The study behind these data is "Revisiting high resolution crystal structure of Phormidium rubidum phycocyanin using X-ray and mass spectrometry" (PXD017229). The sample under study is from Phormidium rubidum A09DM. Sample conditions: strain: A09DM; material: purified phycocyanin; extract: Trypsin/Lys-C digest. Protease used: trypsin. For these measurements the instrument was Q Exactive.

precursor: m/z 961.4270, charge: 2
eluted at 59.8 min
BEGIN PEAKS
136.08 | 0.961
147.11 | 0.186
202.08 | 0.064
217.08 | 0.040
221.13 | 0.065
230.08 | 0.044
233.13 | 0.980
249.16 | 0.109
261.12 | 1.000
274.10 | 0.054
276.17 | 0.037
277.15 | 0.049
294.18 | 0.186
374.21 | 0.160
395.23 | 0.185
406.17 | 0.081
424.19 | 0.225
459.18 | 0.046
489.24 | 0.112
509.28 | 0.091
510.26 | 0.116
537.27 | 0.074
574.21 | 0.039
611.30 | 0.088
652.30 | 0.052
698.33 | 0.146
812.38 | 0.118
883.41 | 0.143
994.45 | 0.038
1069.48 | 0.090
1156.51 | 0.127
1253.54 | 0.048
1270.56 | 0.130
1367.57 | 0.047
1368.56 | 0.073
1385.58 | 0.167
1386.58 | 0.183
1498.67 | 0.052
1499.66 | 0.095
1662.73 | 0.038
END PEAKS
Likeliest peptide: YPYLN(+0.98)NSGEANSTDTFK
Confidence: confident
Alternatives: none in contention
Elemental formula: C84H120N20O32; Error: +0.9 ppm; Share of listed intensity explained: 94%; Bonds covered: 14 of 16; Protein: Phycoerythrin Alpha subunit (cpeA, A0A0E3W010); Location: 63-79; Observed mass: 1920.839 Da
Interpreted peaks: y1 +K (147.11), y2 +F (294.18), y3 +T (395.23), y4 +D (510.26), y5 +T (611.30), y6 +S (698.33), y7 +N (812.38), y8 +A (883.41), y10 +GE (1069.48), y11 +S (1156.51), y12 +N (1270.56), y13 +N(+0.98) (1385.58), y14 +L (1498.67), b2 +YP (261.12), b3 +Y (424.19), b4 +L (537.27), b5 +N(+0.98) (652.30), y2-H2O (276.17), y2-NH3 (277.15), y9-H2O (994.45), y12-NH3 (1253.54), y13-H2O (1367.57), y13-NH3 (1368.56), b3-H2O (406.17), a2 (233.13), a4 (509.28), int(NS) (202.08), int(TD) (217.08), int(N(+0.98)N) (230.08), int(SGE) (274.10), int(PYL) (374.21), int(PYLN(+0.98)) (489.24), Y immonium (136.08), y13 isotope (1386.58)